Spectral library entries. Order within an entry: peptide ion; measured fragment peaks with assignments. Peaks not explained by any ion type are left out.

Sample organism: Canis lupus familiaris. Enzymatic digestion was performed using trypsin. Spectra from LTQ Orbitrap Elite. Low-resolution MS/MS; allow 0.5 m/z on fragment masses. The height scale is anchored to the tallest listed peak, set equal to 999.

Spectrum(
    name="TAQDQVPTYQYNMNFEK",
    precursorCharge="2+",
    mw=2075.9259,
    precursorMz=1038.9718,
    MZ=np.array([520.23,615.34,625.23,626.39,643.24,668.46,782.46,945.51,953.03,986.74,1004.58,1073.46,1295.82,1416.81,1417.73,1434.65,1435.69,1540.70,1654.75]),
    int=np.array([26,25,71,102,126,40,59,61,38,21,73,59,27,34,39,999,226,45,26]),
    assignment=["y4-NH3","a6","b6-H2O","b6-NH3","b6","y5","y6","y7","y15 2+","b9-H2O","b9","y8","b11","y11-H2O","y11-NH3","y11","y11 iso1","b13","b14"]
)
Confidence: 0.99

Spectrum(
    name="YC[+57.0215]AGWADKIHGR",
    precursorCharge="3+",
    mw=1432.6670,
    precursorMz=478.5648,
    MZ=np.array([324.14,369.21,398.77,491.91,520.46,555.75,610.52,611.36,635.98,638.29,725.42,824.33]),
    int=np.array([145,29,73,76,246,999,142,30,281,35,20,23]),
    assignment=["b2","y3","y7 2+","y8 2+","y9 2+","y10 2+","y5","y5 iso1","y11 2+","b5","y6","b7"]
)
Confidence: 0.99

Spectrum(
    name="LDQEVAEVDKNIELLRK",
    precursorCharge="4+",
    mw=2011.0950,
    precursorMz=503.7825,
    MZ=np.array([229.07,357.24,476.93,486.33,529.38,552.78,564.74,589.47,595.52,614.50,633.84,658.52,679.22,714.57,764.11]),
    int=np.array([76,50,101,226,70,87,131,888,627,180,999,49,88,159,198]),
    assignment=["b2","b3","y12 3+","b4","y4","y14 3+","b10 2+ or y9 2+","y15-H2O 3+","y15 3+","y10 2+","y16 3+","y5","y11 2+","y12 2+","y13 2+"]
)
Confidence: 0.99

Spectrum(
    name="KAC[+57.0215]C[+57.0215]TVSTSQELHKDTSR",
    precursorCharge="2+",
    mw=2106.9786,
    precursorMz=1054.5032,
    MZ=np.array([363.31,743.43,856.35,955.10,968.36,985.31,995.59,1200.69,1301.66,1365.67,1487.66,1915.88]),
    int=np.array([468,608,611,904,450,782,956,404,999,949,697,467]),
    assignment=["y3","y6","y7","y16 2+","y8-NH3","y8","b9","y10","y11","b12","y13","b17-H2O"]
)
Confidence: 0.99

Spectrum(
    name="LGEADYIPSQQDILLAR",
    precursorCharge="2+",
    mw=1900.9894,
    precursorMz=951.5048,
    MZ=np.array([486.23,585.42,649.27,734.42,744.37,762.25,828.53,1140.61,1141.78,1253.76,1416.80,1430.72,1543.75,1727.86]),
    int=np.array([26,36,38,30,22,245,28,999,22,103,30,16,38,26]),
    assignment=["b5","y5","b6","a7","b7-H2O","b7","y7","y10","y10 iso1","y11","y12","b13","b14","b16"]
)
Confidence: 0.99